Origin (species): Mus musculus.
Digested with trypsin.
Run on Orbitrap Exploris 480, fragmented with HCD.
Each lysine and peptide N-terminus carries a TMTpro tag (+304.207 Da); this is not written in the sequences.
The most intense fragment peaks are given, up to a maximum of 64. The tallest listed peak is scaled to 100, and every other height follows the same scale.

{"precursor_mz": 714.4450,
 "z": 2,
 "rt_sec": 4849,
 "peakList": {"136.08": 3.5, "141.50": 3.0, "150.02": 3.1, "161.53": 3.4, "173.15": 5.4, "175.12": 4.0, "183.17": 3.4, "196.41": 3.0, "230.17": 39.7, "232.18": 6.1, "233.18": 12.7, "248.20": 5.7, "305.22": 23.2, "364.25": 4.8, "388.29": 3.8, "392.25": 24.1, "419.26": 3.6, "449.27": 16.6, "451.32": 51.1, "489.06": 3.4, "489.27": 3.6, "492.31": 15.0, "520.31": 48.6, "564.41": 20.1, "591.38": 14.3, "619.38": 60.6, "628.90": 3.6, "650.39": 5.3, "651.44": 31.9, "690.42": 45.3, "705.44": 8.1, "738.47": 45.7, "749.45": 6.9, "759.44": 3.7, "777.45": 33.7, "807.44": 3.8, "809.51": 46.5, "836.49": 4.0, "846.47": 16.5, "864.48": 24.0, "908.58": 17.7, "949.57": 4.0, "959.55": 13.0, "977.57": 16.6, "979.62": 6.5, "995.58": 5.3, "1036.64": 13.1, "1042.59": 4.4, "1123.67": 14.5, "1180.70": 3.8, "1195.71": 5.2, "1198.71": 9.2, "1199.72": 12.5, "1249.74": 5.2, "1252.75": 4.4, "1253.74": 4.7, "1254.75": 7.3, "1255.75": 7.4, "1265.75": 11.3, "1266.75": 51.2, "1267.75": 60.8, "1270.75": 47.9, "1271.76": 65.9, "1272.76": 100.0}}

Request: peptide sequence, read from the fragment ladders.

The precursor, m/z 714.4450 with charge state 2+, has neutral mass 1426.875 Da.

y series, read from the C-terminus, beginning at water plus a proton (19.018):
y1 451.32: +432.30 = K(+304.21)
y2 564.41: +113.09 = L/I
y3 651.44: +87.03 = S
y4 738.47: +87.03 = S
y5 809.51: +71.04 = A
y6 908.58: +99.07 = V
y7 979.62: +71.04 = A
y8 1036.64: +57.02 = G
Beyond the last y ion, up to the whole peptide (MH+): 391.24 = S with the terminal +304.21

b ladder from the N-terminus, baseline proton = 1.007:
b1 392.25: +391.24 = S with the terminal +304.21
b2 449.27: +57.02 = G
b3 520.31: +71.04 = A
b4 619.38: +99.07 = V
b5 690.42: +71.04 = A
b6 777.45: +87.03 = S
b7 864.48: +87.03 = S
b8 977.57: +113.09 = L/I
Spacing between the final b ion and MH+ minus water: 432.30 = K(+304.21)

The peptide matched here is SGAVASSLK; its mass is calculated as 1426.864 Da. The mass differences alone cannot distinguish L from I.

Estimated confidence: 99%
Ion assignments: 305.22: whole tag; 364.25: a1; 392.25: b1; 449.27: b2; 451.32: y1; 492.31: a3; 520.31: b3; 564.41: y2; 591.38: a4; 619.38: b4; 651.44: y3; 690.42: b5; 705.44: p-H2O 2+; 738.47: y4; 749.45: a6; 759.44: b6-H2O; 777.45: b6; 809.51: y5; 836.49: a7; 846.47: b7-H2O; 864.48: b7; 908.58: y6; 949.57: a8; 959.55: b8-H2O; 977.57: b8; 979.62: y7; 1036.64: y8